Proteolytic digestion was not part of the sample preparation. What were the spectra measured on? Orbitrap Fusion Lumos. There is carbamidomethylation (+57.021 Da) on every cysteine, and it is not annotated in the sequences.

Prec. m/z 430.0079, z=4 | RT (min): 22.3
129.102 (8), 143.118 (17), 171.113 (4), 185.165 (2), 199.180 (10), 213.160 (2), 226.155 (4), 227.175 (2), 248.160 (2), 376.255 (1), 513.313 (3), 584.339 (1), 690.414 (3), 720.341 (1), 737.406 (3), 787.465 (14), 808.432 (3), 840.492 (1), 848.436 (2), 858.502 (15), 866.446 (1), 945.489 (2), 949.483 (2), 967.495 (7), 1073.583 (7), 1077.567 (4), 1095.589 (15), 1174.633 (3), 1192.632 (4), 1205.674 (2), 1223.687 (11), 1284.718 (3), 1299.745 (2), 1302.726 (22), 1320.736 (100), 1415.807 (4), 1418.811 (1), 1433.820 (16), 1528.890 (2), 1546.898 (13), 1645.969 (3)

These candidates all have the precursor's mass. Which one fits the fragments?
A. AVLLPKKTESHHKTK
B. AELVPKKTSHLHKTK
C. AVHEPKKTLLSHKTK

A, sequence AVLLPKKTESHHKTK. In terms of matched b and y ions, the counts are 13 for A, 4 for B and 6 for C.

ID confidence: high
Assignments: 129.102: y1-H2O | 143.118: a2 | 171.113: b2 | 185.165: int. VL-CO | 199.180: int. LL-CO | 213.160: int. VL | 226.155: int. PK | 227.175: int. LL | 248.160: y2 | 376.255: y3 | 513.313: y4 | 584.339: int. PKKTE | 737.406: y6 | 848.436: y7-H2O | 866.446: y7 | 949.483: y8-H2O | 967.495: y8 | 1095.589: y9 | 1205.674: y10-H2O | 1223.687: y10 | 1302.726: y11-H2O | 1320.736: y11 | 1415.807: y12-H2O | 1433.820: y12 | 1528.890: y13-H2O | 1546.898: y13 | 1645.969: y14